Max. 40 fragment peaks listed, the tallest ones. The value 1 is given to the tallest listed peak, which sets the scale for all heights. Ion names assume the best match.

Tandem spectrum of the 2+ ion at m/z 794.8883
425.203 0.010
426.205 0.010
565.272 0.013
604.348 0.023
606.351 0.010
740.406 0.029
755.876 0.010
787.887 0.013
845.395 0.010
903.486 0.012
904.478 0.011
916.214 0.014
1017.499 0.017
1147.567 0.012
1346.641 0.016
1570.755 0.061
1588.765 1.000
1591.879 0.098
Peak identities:
ion	m/z
y(5)	740.406
y(6)	903.486
y(7)	1017.499
y(10)	1346.641
y(8)-17^2+	565.272
b(4)-18	425.203
precursor	1588.765
Proposed sequence: ELEAENYHDIK(lac)R (35%); alternatively none of these (65%)

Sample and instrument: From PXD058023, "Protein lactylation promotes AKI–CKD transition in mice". Derived from Mus musculus. Recorded for this sample: material: kidney. Peptides were generated by digestion with trypsin. Instrument | timsTOF Pro. Fragment peaks have been charge-reduced to 1+ wherever their charge could be determined.